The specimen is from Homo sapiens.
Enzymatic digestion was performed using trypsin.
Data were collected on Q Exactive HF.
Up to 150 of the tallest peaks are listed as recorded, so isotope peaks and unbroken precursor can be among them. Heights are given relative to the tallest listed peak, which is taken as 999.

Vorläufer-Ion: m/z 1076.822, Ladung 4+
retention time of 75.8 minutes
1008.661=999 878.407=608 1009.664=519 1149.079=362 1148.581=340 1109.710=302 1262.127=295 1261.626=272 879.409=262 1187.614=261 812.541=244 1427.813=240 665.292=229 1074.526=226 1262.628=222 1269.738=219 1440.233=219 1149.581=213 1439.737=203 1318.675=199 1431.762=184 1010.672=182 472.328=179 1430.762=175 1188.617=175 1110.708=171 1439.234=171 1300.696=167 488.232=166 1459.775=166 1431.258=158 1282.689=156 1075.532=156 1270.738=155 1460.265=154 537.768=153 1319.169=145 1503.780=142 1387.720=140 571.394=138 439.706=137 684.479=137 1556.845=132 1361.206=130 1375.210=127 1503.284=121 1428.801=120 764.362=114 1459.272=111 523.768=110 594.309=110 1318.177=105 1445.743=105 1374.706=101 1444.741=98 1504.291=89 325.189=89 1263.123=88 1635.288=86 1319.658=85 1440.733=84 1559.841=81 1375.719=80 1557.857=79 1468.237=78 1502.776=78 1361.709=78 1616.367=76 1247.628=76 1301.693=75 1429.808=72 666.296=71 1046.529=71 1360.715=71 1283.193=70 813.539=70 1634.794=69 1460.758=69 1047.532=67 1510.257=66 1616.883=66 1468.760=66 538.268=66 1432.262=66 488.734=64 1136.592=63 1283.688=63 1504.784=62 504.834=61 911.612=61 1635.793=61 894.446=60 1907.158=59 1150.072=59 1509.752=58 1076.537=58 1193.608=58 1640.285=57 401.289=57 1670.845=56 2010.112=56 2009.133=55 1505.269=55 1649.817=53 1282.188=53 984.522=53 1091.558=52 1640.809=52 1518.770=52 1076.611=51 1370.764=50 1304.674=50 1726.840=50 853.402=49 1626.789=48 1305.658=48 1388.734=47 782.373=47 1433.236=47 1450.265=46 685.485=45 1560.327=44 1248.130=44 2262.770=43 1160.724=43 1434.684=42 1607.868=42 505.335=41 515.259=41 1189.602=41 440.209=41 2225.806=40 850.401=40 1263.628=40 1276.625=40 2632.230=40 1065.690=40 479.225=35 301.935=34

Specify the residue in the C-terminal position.
Arginine (R).

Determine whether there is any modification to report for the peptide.
Yes. What should be reported: carbamidomethylation on C28.

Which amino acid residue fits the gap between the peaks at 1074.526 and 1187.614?
A difference of 113.088 is observed; it matches leucine or isoleucine (L/I), residue mass 113.084.

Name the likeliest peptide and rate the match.
TRYEDVNPVLLSGPEAPWRDPELLEGTC(cam)TPVQLVALIR, probability 99%

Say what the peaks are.
  401.289 y3 +LIR
  472.328 y4 +A
  571.394 y5 +V
  684.479 y6 +L
  812.541 y7 +Q
  911.612 y8 +V
  1008.661 y9 +P
  504.834 y9^2
  1109.710 y10 +T
  1269.738 y11 +C(cam)
  1427.813 y13 +GT
  1556.845 y14 +E
  2009.133 y18
  1282.188 y22^2
  1430.762 y25^2 +PEA
  1459.272 y26^2 +G
  1502.776 y27^2 +S
  665.292 b5
  764.362 b6 +V
  878.407 b7 +N
  439.706 b7^2
  488.232 b8^2 +P
  1074.526 b9 +V
  537.768 b9^2
  1187.614 b10 +L
  594.309 b10^2
  1300.696 b11 +L
  1387.720 b12 +S
  1444.741 b13 +G
  1670.845 b15 +PE
  1148.581 b20^2
  1261.626 b22^2 +PE
  1318.177 b23^2 +L
  1374.706 b24^2 +L
  1439.234 b25^2 +E
  1450.265 y26-H2O^2
  479.225 b8-H2O^2
  1282.689 b11-H2O
  1509.752 b27-NH3^2
  1640.285 b29-NH3^2
  1046.529 a9
  325.189 internal PVQ
  440.209 b7^2 iso1
  488.734 b8^2 iso1
  505.335 y9^2 iso1
  538.268 b9^2 iso1
  666.296 b5 iso1
  685.485 y6 iso1
  813.539 y7 iso1
  879.409 b7 iso1
  1009.664 y9 iso1
  1010.672 y9 iso2
  1047.532 a9 iso1
  1075.532 b9 iso1
  1076.537 b9 iso2
  1110.708 y10 iso1
  1149.079 b20^2 iso1
  1149.581 b20^2 iso2
  1188.617 b10 iso1
  1262.127 b22^2 iso1
  1262.628 b22^2 iso2
  1263.123 b22^2 iso3
  1270.738 y11 iso1
  1283.688 b11-H2O iso1
  1301.693 b11 iso1
  1318.675 b23^2 iso1
  1319.169 b23^2 iso2
  1375.210 b24^2 iso1
  1375.719 b24^2 iso2
  1388.734 b12 iso1
  1431.258 y25^2 iso1
  1431.762 y25^2 iso2
  1432.262 y25^2 iso3
  1439.737 b25^2 iso1
  1440.233 b25^2 iso2
  1440.733 b25^2 iso3
  1445.743 b13 iso1
  1459.775 y26^2 iso1
  1460.265 y26^2 iso2
  1460.758 y26^2 iso3
  1503.284 y27^2 iso1
  1503.780 y27^2 iso2
  1504.291 y27^2 iso3
  1510.257 b27-NH3^2 iso1
  1557.857 y14 iso1

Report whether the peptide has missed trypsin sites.
The chain stayed uncut after R2 and R19, which makes 2.

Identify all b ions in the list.
b5, b6, b7, b8, b9, b10, b11, b12, b13, b15, b20, b22, b23, b24 and b25.